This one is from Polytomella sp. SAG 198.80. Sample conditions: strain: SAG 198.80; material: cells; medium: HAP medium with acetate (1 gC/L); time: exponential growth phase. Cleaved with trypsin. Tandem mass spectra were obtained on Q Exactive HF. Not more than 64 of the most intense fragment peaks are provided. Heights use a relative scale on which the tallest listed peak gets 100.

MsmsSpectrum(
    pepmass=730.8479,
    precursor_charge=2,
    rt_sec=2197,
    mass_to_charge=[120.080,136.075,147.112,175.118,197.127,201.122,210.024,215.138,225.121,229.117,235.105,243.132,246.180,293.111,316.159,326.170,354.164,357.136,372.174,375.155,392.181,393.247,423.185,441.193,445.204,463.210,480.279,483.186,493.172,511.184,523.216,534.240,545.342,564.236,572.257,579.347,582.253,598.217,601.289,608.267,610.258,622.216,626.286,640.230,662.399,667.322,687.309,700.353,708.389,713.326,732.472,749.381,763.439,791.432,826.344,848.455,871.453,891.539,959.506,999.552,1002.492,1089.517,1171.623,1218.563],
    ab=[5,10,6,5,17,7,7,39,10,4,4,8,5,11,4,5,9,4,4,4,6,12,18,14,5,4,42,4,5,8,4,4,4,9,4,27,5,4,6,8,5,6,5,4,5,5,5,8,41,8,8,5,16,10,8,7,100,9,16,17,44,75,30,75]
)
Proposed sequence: EIESMYEVSFVK (99%)
Modifications: none
Elemental formula: C66H101N13O22S
Calculated monoisotopic mass: 1459.6905 Da
Precursor error: -6.3 ppm
Explained intensity: 65%
Bond coverage: 10 of 11
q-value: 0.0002
Precursor neutral mass: 1459.681 Da
Annotated peaks: 120.080 Imm-F, 136.075 Imm-Y, 147.112 y1+, 201.122 internal EV-CO, 215.138 a2+, 225.121 b2-H2O+, 229.117 internal EV, 235.105 internal SF, 243.132 b2+, 246.180 y2+, 293.111 internal YE, 354.164 b3-H2O+, 372.174 b3+, 392.181 internal YEV, 393.247 y3+, 441.193 b4-H2O+, 480.279 y4+, 511.184 internal ESMY, 523.216 internal MYEV, 579.347 y5+, 708.389 y6+, 871.453 y7+, 1002.492 y8+, 1089.517 y9+, 1218.563 y10+